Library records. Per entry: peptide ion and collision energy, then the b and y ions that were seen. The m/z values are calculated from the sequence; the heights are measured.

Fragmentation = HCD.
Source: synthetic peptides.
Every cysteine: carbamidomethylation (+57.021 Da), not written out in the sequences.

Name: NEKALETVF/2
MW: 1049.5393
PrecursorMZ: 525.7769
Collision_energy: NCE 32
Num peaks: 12
166.086 100 y(1)
244.093 9 b(2)
265.155 14 y(2)
343.179 2 b(6)^2
372.188 6 b(3)
393.703 6 b(7)^2
443.225 14 b(4)
556.309 14 b(5)
685.352 20 b(6)
786.399 49 b(7)
807.461 3 y(7)
885.468 11 b(8)

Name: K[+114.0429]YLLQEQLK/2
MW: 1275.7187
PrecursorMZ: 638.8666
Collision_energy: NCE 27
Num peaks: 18
147.113 24 y(1)
260.197 21 y(2)
388.255 14 y(3)
406.208 29 b(2)
445.243 3 b(6)^2
509.272 4 b(7)^2
517.298 22 y(4)
519.293 44 b(3)
565.814 2 b(8)^2
632.377 20 b(4)
645.357 37 y(5)
758.441 64 y(6)
760.435 16 b(5)
871.525 100 y(7)
889.478 13 b(6)
1017.536 23 b(7)
1034.588 27 y(8)
1130.620 18 b(8)

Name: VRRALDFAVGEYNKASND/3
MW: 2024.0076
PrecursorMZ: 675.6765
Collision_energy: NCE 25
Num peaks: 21
134.045 8 y(1)
248.088 10 y(2)
335.120 9 y(3)
356.217 100 b(6)^2
406.157 7 y(4)
429.751 3 b(7)^2
465.269 7 b(8)^2
514.804 15 b(9)^2
534.252 4 y(5)
543.314 6 b(10)^2
607.836 19 b(11)^2
648.295 3 y(6)
689.367 14 b(12)^2
711.426 3 b(6)
746.389 23 b(13)^2
810.436 27 b(14)^2
811.358 5 y(7)
845.955 17 b(15)^2
889.471 6 b(16)^2
997.422 5 y(9)
1314.596 12 y(12)

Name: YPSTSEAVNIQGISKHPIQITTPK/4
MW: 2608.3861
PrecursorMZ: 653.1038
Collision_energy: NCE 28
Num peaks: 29
147.113 13 y(1)
244.166 21 y(2)
261.123 16 b(2)
449.274 20 y(8)^2
473.949 3 y(13)^3
516.635 8 y(14)^3
517.803 7 y(9)^2
554.330 15 y(15)^3
592.344 18 y(16)^3
625.367 16 y(11)^2
665.278 5 b(6)
681.909 7 y(12)^2
687.404 13 y(6)
710.420 100 y(13)^2
721.071 10 y(20)^3
736.315 30 b(7)
754.753 7 y(21)^3
774.449 43 y(14)^2
783.764 31 y(22)^3
816.115 10 y(23)^3
830.991 13 y(15)^2
835.383 20 b(8)
888.012 20 y(16)^2
897.540 18 y(8)
949.426 34 b(9)
973.065 7 y(18)^2
1034.599 8 y(9)
1062.510 7 b(10)
1081.102 5 y(20)^2

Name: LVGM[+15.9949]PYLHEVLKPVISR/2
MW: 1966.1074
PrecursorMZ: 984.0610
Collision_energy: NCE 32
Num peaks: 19
175.119 13 y(1)
213.160 10 b(2)
270.181 28 b(3)
417.217 9 b(4)
571.356 67 y(5)
589.356 19 y(10)^2
645.898 13 y(11)^2
699.451 26 y(6)
775.956 93 y(13)^2
812.535 25 y(7)
877.985 23 y(15)^2
897.005 7 b(16)^2
911.604 32 y(8)
1040.646 51 y(9)
1177.705 100 y(10)
1290.789 33 y(11)
1396.766 9 b(12)
1453.853 8 y(12)
1550.905 66 y(13)

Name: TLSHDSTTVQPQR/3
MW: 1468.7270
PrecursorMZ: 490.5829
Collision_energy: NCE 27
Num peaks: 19
175.119 9 y(1)
200.619 10 y(3)^2
215.139 3 b(2)
264.648 2 y(4)^2
303.178 3 y(2)
400.230 100 y(3)
422.196 2 b(8)^2
439.230 1 b(4)
528.289 48 y(4)
554.257 3 b(5)
627.357 14 y(5)
628.305 3 y(11)^2
641.289 4 b(6)
728.405 4 y(6)
742.337 7 b(7)
843.384 21 b(8)
942.453 8 b(9)
1031.512 1 y(9)
1070.511 2 b(10)

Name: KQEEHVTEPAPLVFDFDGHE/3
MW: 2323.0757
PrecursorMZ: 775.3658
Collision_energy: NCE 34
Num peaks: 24
148.060 72 y(1)
285.119 64 y(2)
326.656 21 b(5)^2
342.141 66 y(3)
376.190 13 b(6)^2
426.714 23 b(7)^2
457.168 81 y(4)
491.235 49 b(8)^2
539.762 47 b(9)^2
575.280 66 b(10)^2
588.272 36 y(10)^2
604.236 55 y(5)
623.807 28 b(11)^2
652.305 45 b(5)
680.349 11 b(12)^2
719.263 70 y(6)
751.373 53 b(6)
852.421 17 b(7)
866.332 100 y(7)
965.400 70 y(8)
981.464 43 b(8)
1078.484 23 y(9)
1149.553 45 b(10)
1175.537 47 y(10)

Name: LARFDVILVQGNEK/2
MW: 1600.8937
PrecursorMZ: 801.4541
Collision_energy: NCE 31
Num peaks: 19
147.113 45 y(1)
276.155 27 y(2)
341.230 18 b(3)
390.198 27 y(3)
447.220 91 y(4)
464.784 18 b(8)^2
575.278 55 y(5)
603.325 64 b(5)
674.347 45 y(6)
702.393 45 b(6)
728.401 9 b(13)^2
787.431 45 y(7)
815.477 82 b(7)
928.561 100 b(8)
1027.630 100 b(9)
1155.688 55 b(10)
1212.710 18 b(11)
1326.753 18 b(12)
1455.795 18 b(13)